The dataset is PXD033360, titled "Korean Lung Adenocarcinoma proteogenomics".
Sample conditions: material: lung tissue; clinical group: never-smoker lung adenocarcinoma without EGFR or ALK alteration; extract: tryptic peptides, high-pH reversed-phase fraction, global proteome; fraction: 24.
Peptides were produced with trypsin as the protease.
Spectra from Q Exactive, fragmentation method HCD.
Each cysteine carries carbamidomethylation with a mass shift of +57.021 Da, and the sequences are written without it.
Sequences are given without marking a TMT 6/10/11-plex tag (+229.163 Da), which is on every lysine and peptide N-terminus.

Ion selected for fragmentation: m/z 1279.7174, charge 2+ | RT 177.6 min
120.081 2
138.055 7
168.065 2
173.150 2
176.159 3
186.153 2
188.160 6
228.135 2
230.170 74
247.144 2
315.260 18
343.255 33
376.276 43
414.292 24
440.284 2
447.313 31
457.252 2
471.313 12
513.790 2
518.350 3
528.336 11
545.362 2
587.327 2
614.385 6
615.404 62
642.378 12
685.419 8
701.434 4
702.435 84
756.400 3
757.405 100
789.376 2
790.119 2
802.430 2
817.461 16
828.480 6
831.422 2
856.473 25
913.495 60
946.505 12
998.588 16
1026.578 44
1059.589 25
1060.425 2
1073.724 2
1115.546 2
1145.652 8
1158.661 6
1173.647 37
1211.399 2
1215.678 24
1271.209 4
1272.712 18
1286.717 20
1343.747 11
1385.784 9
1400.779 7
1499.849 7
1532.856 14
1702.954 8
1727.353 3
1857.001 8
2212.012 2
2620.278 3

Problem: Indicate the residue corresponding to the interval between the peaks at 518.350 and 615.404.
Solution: The separation is 97.054, consistent with proline (P) at residue mass 97.053.

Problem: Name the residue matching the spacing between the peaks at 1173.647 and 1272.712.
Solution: The two peaks differ by 99.065; this matches valine (V), residue mass 99.068.

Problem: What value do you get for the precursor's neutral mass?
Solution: 2557.420 Da, obtained as 2 × (m/z − 1.00728).

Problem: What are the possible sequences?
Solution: LAGGNDVGIFVAGVLEDSPAAK
Confidence: confident, 99%

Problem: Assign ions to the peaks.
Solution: 120.08 = Imm-F, 228.14 = internal-VAG, 230.17 = cleaved tag, 247.14 = internal-FV, 315.26 = a1, 343.26 = b1, 376.28 = y1, 414.29 = b2, 447.31 = y2, 471.31 = b3, 518.35 = y3, 528.34 = b4, 614.39 = a5, 615.40 = y4, 642.38 = b5, 702.44 = y5, 757.41 = b6, 817.46 = y6, 828.48 = a7, 856.47 = b7, 913.50 = b8, 946.51 = y7, 998.59 = a9, 1026.58 = b9, 1059.59 = y8, 1145.65 = a10, 1158.66 = y9, 1173.65 = b10, 1215.68 = y10, 1271.21 = prec-NH3^2, 1272.71 = b11, 1286.72 = y11, 1343.75 = b12, 1385.78 = y12, 1400.78 = b13, 1499.85 = b14, 1532.86 = y13, 1702.95 = y15, 1857.00 = b17